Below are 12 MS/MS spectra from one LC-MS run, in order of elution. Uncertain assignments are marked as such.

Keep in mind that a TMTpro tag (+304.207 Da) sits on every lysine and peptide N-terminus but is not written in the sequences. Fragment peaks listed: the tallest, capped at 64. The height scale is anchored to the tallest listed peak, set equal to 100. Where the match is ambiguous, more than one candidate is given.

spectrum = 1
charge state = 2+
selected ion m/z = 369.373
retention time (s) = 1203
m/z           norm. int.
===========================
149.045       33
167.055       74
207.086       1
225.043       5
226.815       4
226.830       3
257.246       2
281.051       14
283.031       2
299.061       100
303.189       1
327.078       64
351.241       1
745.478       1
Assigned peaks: -
Assignment: unknown

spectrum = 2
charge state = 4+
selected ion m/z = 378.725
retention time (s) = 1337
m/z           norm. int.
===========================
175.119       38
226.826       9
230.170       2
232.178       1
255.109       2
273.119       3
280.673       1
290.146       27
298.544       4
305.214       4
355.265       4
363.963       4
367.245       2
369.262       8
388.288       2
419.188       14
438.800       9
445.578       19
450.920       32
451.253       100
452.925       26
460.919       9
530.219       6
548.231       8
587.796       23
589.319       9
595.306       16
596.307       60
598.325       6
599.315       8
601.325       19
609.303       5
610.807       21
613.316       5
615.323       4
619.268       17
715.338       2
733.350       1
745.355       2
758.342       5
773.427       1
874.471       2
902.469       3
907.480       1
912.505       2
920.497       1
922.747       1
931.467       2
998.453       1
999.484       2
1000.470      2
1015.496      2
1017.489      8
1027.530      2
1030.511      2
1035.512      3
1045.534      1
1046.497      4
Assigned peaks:
175.119	y1
273.119	y2-NH3
290.146	y2
298.544	b2(3+)
305.214	whole tag
369.262	b1(2+)
419.188	y3
438.800	b2-NH3(2+)
530.219	y4-H2O
548.231	y4
619.268	y5
758.342	y6-NH3
Assignment: KRAEEDR (98%)
From protein: Uncharacterized protein (Bd2697, Q6MJS2)
Protein's organism: Bdellovibrio bacteriovorus

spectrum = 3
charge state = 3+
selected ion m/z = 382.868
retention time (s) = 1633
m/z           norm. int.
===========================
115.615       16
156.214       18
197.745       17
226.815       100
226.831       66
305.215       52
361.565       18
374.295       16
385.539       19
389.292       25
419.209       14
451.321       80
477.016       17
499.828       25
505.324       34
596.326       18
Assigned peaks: -
Assignment: not identified

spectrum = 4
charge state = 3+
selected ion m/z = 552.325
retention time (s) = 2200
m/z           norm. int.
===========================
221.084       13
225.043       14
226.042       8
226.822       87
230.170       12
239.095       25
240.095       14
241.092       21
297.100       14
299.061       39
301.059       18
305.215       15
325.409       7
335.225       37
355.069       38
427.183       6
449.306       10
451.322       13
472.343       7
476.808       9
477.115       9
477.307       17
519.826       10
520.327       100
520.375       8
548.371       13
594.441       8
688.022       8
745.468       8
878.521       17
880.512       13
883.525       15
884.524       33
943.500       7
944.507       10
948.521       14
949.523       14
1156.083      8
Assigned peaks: -
Assignment: no confident match

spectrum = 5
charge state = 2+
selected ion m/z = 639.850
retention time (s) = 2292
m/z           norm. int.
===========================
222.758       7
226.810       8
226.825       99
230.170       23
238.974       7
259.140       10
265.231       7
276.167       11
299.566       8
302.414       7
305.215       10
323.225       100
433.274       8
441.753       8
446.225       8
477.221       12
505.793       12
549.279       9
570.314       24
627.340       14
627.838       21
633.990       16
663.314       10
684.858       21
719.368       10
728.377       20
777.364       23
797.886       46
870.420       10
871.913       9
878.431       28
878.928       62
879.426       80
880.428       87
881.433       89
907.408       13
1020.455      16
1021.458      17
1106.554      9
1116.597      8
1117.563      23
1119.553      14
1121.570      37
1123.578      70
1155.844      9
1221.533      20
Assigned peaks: -
Assignment: no peptide assigned

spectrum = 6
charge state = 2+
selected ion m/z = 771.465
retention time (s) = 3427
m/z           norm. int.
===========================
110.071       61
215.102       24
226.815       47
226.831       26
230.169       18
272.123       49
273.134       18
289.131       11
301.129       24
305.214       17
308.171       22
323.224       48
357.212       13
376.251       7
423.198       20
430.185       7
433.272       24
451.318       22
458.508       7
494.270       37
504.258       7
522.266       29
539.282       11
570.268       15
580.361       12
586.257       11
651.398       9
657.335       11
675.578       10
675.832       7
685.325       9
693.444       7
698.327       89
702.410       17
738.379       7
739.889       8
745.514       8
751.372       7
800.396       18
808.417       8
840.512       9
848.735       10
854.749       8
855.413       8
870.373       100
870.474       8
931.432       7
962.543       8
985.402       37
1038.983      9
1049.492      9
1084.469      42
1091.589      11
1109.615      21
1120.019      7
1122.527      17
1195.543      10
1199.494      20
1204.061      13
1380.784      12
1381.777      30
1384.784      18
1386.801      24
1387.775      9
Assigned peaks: -
Assignment: unidentified

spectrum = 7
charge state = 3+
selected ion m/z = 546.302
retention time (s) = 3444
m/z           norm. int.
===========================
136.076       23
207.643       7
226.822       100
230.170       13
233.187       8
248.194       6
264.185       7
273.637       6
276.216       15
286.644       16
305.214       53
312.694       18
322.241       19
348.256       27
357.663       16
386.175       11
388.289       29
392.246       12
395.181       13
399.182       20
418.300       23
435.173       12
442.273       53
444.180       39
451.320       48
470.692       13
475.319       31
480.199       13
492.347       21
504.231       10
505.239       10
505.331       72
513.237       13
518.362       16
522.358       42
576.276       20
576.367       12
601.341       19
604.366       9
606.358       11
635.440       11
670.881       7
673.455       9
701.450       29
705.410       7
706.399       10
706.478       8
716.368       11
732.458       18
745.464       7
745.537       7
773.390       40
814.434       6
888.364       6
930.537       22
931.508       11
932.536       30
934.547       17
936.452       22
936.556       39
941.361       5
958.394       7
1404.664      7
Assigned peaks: -
Assignment: no peptide assigned

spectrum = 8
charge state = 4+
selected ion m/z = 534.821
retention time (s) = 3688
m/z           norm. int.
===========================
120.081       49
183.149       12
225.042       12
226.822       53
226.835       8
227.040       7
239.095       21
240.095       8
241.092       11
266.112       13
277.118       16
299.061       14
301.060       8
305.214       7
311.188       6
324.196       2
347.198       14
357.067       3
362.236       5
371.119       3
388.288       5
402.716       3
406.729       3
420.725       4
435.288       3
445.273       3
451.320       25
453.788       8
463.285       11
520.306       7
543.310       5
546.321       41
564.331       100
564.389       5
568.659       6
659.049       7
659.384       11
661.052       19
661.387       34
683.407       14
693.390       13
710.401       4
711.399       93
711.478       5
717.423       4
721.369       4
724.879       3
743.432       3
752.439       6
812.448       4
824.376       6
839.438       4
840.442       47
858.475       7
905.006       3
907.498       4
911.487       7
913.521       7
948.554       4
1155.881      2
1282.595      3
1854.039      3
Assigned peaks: -
Assignment: not identified

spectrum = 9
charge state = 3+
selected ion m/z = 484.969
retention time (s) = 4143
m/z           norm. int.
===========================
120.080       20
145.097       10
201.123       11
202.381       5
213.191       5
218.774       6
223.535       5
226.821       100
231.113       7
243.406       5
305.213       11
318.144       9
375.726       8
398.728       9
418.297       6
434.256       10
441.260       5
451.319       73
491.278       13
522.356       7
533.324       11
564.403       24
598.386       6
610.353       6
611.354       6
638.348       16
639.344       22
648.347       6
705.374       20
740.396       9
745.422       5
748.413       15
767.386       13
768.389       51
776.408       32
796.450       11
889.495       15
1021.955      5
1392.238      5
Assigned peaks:
305.213	whole tag
418.297	b1
451.319	y1
533.324	b2
564.403	y2
648.347	b3
705.374	b4
748.413	a5
776.408	b5
889.495	b6
Assignment: LDDGALLK (98%)
From protein: Formyl transferase N-terminal domain-containing protein (Bd3150, Q6MIK5)
Protein's organism: Bdellovibrio bacteriovorus

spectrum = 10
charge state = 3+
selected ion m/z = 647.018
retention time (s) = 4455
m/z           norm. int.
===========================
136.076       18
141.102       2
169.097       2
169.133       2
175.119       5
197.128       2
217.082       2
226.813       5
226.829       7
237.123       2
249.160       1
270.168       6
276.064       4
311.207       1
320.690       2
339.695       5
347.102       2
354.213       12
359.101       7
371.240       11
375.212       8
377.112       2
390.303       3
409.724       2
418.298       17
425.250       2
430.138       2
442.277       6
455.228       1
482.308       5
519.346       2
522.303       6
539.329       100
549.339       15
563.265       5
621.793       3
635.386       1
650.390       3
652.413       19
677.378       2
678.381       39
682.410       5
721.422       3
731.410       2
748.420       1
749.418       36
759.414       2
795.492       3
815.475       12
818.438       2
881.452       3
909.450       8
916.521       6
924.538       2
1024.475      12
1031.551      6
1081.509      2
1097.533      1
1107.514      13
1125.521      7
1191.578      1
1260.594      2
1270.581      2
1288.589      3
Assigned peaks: -
Assignment: unknown

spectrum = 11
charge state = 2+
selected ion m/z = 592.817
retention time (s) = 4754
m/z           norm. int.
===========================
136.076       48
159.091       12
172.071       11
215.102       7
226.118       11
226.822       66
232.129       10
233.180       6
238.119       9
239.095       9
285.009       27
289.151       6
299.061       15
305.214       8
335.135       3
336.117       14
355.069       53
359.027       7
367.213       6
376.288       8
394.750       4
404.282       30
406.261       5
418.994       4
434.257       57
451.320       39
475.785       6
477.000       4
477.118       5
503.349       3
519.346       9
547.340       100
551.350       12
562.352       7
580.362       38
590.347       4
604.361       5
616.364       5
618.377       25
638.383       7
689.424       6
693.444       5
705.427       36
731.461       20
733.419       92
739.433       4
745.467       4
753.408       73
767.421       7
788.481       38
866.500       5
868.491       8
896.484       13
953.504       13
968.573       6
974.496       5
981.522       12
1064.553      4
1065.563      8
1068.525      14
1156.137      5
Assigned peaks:
136.076	immonium Y
159.091	immonium W
215.102	y2-NH3
232.129	y2
289.151	y3
305.214	whole tag
335.135	int(YGN)
406.261	a1
434.257	b1
519.346	a2
547.340	b2
705.427	a3
733.419	b3
868.491	a4
896.484	b4
953.504	b5
Assignment: ELWYGNV (40%)

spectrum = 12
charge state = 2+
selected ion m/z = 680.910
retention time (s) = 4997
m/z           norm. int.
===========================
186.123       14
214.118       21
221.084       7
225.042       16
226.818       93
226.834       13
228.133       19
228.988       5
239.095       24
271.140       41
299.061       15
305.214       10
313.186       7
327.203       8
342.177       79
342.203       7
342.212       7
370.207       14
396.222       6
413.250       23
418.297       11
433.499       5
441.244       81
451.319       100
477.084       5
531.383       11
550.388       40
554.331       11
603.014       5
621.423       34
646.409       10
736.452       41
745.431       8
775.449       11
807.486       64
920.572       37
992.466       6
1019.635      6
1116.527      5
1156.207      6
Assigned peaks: -
Assignment: unassigned

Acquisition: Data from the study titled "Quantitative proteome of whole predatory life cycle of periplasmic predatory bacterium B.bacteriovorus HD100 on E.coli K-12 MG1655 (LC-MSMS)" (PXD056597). organism=Bdellovibrio bacteriovorus HD100. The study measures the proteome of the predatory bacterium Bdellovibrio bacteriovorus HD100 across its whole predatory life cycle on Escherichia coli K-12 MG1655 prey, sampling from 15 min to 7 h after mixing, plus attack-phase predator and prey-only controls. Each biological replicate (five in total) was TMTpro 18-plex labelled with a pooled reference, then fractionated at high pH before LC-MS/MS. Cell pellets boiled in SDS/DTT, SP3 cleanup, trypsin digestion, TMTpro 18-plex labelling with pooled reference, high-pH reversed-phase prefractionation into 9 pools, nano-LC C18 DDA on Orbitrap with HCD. Experimental condition: strain: HD100 and K-12 MG1655; material: cell pellet; genotype: wild type; medium: Ca/HEPES buffer. Proteolysis was carried out with trypsin. Mass spectrometer: Orbitrap Fusion Lumos.